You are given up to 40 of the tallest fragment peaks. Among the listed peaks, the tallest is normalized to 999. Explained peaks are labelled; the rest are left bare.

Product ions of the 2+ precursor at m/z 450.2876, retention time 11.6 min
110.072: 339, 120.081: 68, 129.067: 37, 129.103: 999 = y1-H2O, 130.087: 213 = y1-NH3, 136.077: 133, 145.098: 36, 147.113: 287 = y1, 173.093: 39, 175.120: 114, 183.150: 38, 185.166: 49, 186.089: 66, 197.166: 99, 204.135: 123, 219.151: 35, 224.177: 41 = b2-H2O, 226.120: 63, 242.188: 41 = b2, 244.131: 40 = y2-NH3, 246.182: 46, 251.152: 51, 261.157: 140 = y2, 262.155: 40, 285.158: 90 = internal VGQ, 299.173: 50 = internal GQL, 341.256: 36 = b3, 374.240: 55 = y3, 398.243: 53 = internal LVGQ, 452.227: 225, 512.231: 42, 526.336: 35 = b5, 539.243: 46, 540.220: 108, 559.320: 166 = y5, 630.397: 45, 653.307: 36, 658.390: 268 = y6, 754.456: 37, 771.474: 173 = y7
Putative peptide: KLVGQLNK - 99%
Elemental formula: C40H74N12O11
Error: +0.7 ppm
Explained intensity: 58%
Bond coverage: 6 of 7
Neutral mass: 898.561 Da
Order not shown by the fragments: G4-Q5

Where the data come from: Protease for the digest: trypsin. Fragmentation was done with HCD.